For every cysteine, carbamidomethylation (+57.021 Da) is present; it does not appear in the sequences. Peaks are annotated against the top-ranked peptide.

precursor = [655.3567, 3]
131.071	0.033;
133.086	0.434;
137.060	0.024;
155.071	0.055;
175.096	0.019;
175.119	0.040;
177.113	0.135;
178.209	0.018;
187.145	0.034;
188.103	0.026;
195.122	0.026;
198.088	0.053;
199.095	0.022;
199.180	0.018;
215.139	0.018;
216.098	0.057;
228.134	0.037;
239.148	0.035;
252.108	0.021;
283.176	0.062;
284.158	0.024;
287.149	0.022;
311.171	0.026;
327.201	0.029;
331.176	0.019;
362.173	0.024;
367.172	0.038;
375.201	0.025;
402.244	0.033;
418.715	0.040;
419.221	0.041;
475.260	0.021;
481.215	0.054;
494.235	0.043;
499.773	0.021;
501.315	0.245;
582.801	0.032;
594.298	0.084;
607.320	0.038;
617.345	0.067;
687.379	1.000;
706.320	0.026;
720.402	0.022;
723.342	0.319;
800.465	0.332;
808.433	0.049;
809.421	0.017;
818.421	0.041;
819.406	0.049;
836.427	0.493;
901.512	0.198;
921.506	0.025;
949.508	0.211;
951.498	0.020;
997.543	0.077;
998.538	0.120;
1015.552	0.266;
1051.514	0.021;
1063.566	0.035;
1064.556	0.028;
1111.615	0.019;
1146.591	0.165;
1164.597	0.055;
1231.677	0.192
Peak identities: y1 +R (175.119), y3 +NL (402.244), y4 +V (501.315), y6 +AD (687.379), y7 +I (800.465), y8 +T (901.512), y9 +N (1015.552), b3 +TQH (367.172), b4 +N (481.215), b5 +L (594.298), b6 +E (723.342), b6^2 (362.173), b7 +L (836.427), b7^2 (418.715), b8 +I (949.508), b8^2 (475.260), b9 +N (1063.566), b10 +T (1164.597), b10^2 (582.801), y9-18 (997.543), y9-17 (998.538), y9-17^2 (499.773), y10-17 (1111.615), b6-17 (706.320), b7-18 (818.421), b7-17 (819.406), b10-18 (1146.591), a7 (808.433), internal TI-28 (187.145), internal NT-28 (188.103), internal NT-18 (198.088), internal TI (215.139), internal NT (216.098), internal NL (228.134), internal HN (252.108), internal VNL (327.201), internal HNLE (494.235)
Peptide: TQHNLELINTIADVNLR
Conf.: confident
Modified residues: none; Mass error: -0.2 ppm; Explained intensity: 75%; Backbone bonds with an ion: 12 of 16; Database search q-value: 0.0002; From protein: Proteasome assembly chaperone 1 (LOC113498302, A0A7E5W1A8); Observed mass: 1963.048 Da; Residues whose order the peaks leave open: T1-H3, A12-D13, N15-L16

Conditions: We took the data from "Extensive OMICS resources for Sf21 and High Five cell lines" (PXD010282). Organisms in this study: Spodoptera frugiperda and Trichoplusia ni. Enzyme used for proteolysis: trypsin. Fragments with a clear isotope pattern were recalculated as singly charged ions.